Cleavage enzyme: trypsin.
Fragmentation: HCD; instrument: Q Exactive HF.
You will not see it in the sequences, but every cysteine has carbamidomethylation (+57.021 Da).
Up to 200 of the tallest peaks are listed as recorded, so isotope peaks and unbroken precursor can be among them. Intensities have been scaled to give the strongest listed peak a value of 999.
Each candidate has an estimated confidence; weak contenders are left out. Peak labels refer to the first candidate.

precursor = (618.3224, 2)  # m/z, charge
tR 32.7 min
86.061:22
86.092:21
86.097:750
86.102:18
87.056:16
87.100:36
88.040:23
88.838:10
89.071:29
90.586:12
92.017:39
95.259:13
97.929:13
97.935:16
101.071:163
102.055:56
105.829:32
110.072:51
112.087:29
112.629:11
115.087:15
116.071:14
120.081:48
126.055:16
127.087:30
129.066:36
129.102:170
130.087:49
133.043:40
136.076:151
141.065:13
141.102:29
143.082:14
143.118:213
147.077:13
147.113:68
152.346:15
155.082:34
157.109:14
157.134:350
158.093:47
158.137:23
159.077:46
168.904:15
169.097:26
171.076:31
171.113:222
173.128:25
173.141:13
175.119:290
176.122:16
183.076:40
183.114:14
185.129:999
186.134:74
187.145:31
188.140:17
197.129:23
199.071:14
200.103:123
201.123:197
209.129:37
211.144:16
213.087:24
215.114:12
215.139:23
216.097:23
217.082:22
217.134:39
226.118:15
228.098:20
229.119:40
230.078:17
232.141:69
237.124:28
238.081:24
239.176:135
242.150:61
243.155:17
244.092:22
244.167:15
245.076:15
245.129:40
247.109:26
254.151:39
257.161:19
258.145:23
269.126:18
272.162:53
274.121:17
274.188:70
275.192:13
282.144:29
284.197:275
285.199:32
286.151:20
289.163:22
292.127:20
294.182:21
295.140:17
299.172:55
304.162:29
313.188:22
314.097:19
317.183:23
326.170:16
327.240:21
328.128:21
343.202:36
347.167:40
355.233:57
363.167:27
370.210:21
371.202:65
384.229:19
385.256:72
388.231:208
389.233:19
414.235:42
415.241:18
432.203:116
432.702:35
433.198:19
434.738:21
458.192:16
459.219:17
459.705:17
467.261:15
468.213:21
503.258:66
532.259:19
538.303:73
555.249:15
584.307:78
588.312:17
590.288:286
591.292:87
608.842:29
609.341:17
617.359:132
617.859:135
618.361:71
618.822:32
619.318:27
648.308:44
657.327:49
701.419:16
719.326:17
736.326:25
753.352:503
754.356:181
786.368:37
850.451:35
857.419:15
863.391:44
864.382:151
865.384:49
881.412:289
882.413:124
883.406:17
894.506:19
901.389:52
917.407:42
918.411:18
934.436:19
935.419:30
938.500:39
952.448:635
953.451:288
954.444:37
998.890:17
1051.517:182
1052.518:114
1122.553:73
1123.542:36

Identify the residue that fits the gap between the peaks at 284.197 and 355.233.
Difference 71.036, in line with alanine (A) (residue mass 71.037).

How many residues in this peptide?
11 residues.

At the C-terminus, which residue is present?
Arginine [R].

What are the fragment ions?
175.12,y1 +R
274.19,y2 +V
388.23,y3 +N
503.26,y4 +D
590.29,y5 +S
753.35,y6 +Y
881.41,y7 +Q
952.45,y8 +A
1051.52,y9 +V
1122.55,y10 +A
185.13,b2 +IA
284.20,b3 +V
355.23,b4 +A
157.11,y1-18
158.09,y1-17
257.16,y2-17
371.20,y3-17
736.33,y6-17
864.38,y7-17
432.20,y7-18^2
934.44,y8-18
935.42,y8-17
468.21,y8-17^2
157.13,a2
327.24,a4
143.12,int AV-28
171.11,int AV
200.10,int AQ
230.08,int DN
242.15,int AVA
292.13,int QY
299.17,int VAQ
363.17,int AQY
370.21,int AVAQ
86.10,imm L/I
87.06,imm N
88.04,imm D
101.07,imm Q
112.09,imm R-17
136.08,imm Y
87.10,imm L/I 13C
158.14,a2 13C
176.12,y1 13C
186.13,b2 13C
243.16,int AVA 13C
275.19,y2 13C
285.20,b3 13C
389.23,y3 13C
432.70,y7-18^2 13C
591.29,y5 13C
754.36,y6 13C
865.38,y7-17 13C
882.41,y7 13C
953.45,y8 13C
1052.52,y9 13C

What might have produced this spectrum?
IAVAQYSDNVR, almost certain

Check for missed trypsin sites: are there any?
No missed sites.